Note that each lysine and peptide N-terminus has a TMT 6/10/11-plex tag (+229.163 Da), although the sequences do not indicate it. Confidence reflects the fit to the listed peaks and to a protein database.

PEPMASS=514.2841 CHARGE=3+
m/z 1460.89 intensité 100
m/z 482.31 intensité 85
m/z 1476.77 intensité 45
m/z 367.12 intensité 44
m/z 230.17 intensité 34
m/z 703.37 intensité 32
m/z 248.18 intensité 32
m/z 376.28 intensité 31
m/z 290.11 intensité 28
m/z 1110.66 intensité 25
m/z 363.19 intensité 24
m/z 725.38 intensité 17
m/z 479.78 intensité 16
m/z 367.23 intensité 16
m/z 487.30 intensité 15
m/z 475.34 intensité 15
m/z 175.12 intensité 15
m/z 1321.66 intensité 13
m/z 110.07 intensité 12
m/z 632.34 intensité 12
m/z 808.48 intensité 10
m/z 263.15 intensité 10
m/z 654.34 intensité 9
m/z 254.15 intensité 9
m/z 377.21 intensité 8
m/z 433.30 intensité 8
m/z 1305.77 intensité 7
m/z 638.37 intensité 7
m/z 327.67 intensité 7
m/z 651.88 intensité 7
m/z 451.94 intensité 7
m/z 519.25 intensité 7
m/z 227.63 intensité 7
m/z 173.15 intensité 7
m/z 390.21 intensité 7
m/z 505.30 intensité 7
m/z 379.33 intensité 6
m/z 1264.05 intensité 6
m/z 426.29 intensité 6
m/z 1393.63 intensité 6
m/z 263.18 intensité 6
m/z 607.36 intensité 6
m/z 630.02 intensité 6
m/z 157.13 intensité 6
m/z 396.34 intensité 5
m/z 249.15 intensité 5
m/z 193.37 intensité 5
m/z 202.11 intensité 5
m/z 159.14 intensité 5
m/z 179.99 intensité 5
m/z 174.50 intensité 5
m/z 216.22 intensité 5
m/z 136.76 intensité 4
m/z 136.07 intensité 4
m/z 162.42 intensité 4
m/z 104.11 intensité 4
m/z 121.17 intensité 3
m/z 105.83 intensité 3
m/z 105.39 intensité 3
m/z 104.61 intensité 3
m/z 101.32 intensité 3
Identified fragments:
110.07,imm H
175.12,y1
227.63,b2++
230.17,intact tag
254.15,b3-H2O++
263.15,b3++
327.67,b4++
363.19,b5++
367.23,b1
390.21,y3
519.25,y4
632.34,y5
654.34,b4
703.37,y6
725.38,b5
First choice: HSAEAIALEQSR
Reliability: 90%
Runners-up: none
Chemical formula: C62[13C]4H110N19[15N]O22; Bonds covered: 10 of 11; From protein: [histone H3]-lysine(9) N-methyltransferase (EHMT2, A0A8P0T4M6); Position in protein: 1321-1332; Precursor neutral mass: 1539.830 Da; Stretches of unproven order: Q10-S11

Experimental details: The sample analysed here came from Canis lupus familiaris. Experimental condition: strain: MDCK-II. Proteins were cut into peptides with trypsin. The mass spectrometer used for acquisition was Orbitrap Fusion Lumos.